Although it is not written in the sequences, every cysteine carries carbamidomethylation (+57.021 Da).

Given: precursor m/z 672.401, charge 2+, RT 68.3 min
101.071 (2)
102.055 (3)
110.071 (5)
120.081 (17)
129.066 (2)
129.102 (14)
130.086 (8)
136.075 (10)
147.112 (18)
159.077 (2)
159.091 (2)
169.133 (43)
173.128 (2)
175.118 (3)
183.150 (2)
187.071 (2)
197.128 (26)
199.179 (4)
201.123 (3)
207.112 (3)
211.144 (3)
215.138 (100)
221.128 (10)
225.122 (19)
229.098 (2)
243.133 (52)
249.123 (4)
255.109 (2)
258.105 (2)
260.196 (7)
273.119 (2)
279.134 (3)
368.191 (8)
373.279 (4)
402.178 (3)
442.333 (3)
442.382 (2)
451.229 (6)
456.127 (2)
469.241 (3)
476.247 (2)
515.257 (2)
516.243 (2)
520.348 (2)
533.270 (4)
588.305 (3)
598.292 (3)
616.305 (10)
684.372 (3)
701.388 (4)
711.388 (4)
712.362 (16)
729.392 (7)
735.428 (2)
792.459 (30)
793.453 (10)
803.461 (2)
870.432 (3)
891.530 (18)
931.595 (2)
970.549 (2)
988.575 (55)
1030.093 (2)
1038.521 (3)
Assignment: ELLPVGNTFLIK
Match confidence: almost certain
Calculated mass: 1342.7860 Da
Bonds covered: 8 of 11
Protein match: PPM-type phosphatase domain-containing protein (HMPREF9195_01936, A0AA87TEH6)
Residues: 119-130
Neutral mass: 1342.787 Da
Residues whose order the peaks leave open: E1-L2, G6-T8
Fragment annotation:
mz,ion
147.112,y1 +K
260.196,y2 +I
373.279,y3 +L
520.348,y4 +F
792.459,y7 +GNT
891.530,y8 +V
988.575,y9 +P
243.133,b2 +EL
129.102,y1-H2O
130.086,y1-NH3
225.122,b2-H2O
102.055,a1
215.138,a2
169.133,int(PV-CO)
183.150,int(LP-CO)
197.128,int(PV)
211.144,int(LP)
221.128,int(TF-CO)
249.123,int(TF)
255.109,int(GNT-H2O)
273.119,int(GNT)
368.191,int(PVGN)
469.241,int(PVGNT)
476.247,int(NTFL)
616.305,int(PVGNTF)
120.081,immonium F

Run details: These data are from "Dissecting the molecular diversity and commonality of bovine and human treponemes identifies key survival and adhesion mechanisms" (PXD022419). Sample conditions: material: cell pellet. Proteins were proteolysed with trypsin. MS instrument: Q Exactive.